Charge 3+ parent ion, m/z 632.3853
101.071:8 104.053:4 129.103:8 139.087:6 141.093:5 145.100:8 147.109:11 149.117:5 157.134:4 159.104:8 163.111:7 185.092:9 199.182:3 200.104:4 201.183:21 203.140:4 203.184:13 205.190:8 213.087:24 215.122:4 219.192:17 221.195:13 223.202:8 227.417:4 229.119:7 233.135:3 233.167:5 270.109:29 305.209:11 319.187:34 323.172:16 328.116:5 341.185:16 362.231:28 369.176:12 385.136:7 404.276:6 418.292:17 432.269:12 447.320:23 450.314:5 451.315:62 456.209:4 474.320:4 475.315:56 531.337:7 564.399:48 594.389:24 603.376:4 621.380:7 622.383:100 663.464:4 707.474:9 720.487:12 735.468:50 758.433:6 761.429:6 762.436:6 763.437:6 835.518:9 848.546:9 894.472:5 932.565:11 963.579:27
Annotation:
y1 +K[+304.2054]: 451.315
y2 +I: 564.399
y3 +V: 663.464
y4 +G: 720.487
y5 +N[+0.9840]: 835.518
y6 +P: 932.565
b1 +[+304.2054]-G: 362.231
b2 +L: 475.315
b3 +F: 622.383
b4 +I: 735.468
b5 +I: 848.546
b6 +D: 963.579
a2: 447.320
a3: 594.389
a4: 707.474
DP-28 internal: 185.092
DP internal: 213.087
ID internal: 229.119
PN[+0.9840]G internal: 270.109
PN[+0.9840]GV internal: 369.176
DPN[+0.9840]G internal: 385.136
intact tag: 305.209
Candidate: [+304.2054]-GLFIIDPN[+0.9840]GVIK[+304.2054] (confident)
Modifications: an iTRAQ 8-plex tag on the N-terminus, deamidation on N8 and an iTRAQ 8-plex tag on K12; Precursor mass error: -2.6 ppm; Share of listed intensity explained: 62%; Bonds covered: 11 of 11; Order not shown by the fragments: none

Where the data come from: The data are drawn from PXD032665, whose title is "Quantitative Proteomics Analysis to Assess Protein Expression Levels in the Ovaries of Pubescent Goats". This one is from Capra hircus. Sample conditions: strain: Anhui white goat; material: ovary; itraq mix: prepubertal and pubertal ovaries. Protease for the digest: trypsin. Acquisition was done on Q Exactive HF.